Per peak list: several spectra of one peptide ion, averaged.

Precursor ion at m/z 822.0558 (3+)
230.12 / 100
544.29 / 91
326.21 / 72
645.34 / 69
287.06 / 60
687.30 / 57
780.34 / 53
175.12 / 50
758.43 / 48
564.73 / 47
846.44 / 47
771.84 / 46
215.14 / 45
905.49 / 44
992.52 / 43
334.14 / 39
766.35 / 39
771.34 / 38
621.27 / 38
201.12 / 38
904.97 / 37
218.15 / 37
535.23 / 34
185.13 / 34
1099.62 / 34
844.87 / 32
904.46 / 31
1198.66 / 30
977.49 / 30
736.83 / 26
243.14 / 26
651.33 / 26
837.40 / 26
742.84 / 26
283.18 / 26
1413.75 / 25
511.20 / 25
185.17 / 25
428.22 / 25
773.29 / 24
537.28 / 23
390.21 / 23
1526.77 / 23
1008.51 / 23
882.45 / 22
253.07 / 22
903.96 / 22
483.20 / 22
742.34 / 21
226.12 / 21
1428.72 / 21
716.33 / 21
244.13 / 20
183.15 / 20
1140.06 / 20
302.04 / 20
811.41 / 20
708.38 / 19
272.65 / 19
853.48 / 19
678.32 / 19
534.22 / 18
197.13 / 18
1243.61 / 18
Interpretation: Q(-17.03)FDHFDLRDSEVSFLTPSGQR
How sure: almost certain
Modifications: cyclisation to pyroglutamate on Q1 | Theoretical neutral mass: 2463.1455 Da | Intensity explained: 40% | Bonds covered: 10 of 20 | Source protein: Intermembrane phospholipid transporter YhdP (yhdP, P46474) | Protein positions: 142-162 | Residues the ladder does not order: Q1-H4, L7-E11, P17-Q20
Peaks accounted for:
230.12 / 100 [unassigned]
544.29 / 91 [y5]
326.21 / 72 [unassigned]
645.34 / 69 [y6]
287.06 / 60 [unassigned]
687.30 / 57 [b11(2+)]
780.34 / 53 [b13(2+)]
175.12 / 50 [y1]
758.43 / 48 [y7]
564.73 / 47 [unassigned]
846.44 / 47 [y15(2+)]
771.84 / 46 [b13-H2O(2+)+i]
215.14 / 45 [unassigned]
905.49 / 44 [y8]
992.52 / 43 [y9]
334.14 / 39 [unassigned]
766.35 / 39 [unassigned]
771.34 / 38 [b13-H2O(2+)]
621.27 / 38 [unassigned]
201.12 / 38 [unassigned]
904.97 / 37 [y16(2+)+2i]
218.15 / 37 [unassigned]
535.23 / 34 [unassigned]
185.13 / 34 [unassigned]
1099.62 / 34 [unassigned]
844.87 / 32 [b14-H2O(2+)]
904.46 / 31 [y16(2+)+i]
1198.66 / 30 [unassigned]
977.49 / 30 [y17(2+)]
736.83 / 26 [b12(2+)]
243.14 / 26 [unassigned]
651.33 / 26 [unassigned]
837.40 / 26 [unassigned]
742.84 / 26 [unassigned]
283.18 / 26 [unassigned]
1413.75 / 25 [unassigned]
511.20 / 25 [b4]
185.17 / 25 [unassigned]
428.22 / 25 [unassigned]
773.29 / 24 [b6]
537.28 / 23 [unassigned]
390.21 / 23 [unassigned]
1526.77 / 23 [unassigned]
1008.51 / 23 [unassigned]
882.45 / 22 [unassigned]
253.07 / 22 [unassigned]
903.96 / 22 [y16(2+)]
483.20 / 22 [a4]
742.34 / 21 [unassigned]
226.12 / 21 [unassigned]
1428.72 / 21 [unassigned]
716.33 / 21 [unassigned]
244.13 / 20 [unassigned]
183.15 / 20 [unassigned]
1140.06 / 20 [unassigned]
302.04 / 20 [unassigned]
811.41 / 20 [unassigned]
708.38 / 19 [unassigned]
272.65 / 19 [y5(2+)]
853.48 / 19 [unassigned]
678.32 / 19 [unassigned]
534.22 / 18 [unassigned]
197.13 / 18 [unassigned]
1243.61 / 18 [unassigned]

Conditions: The sample comes from Escherichia coli. Fragmentation method: HCD.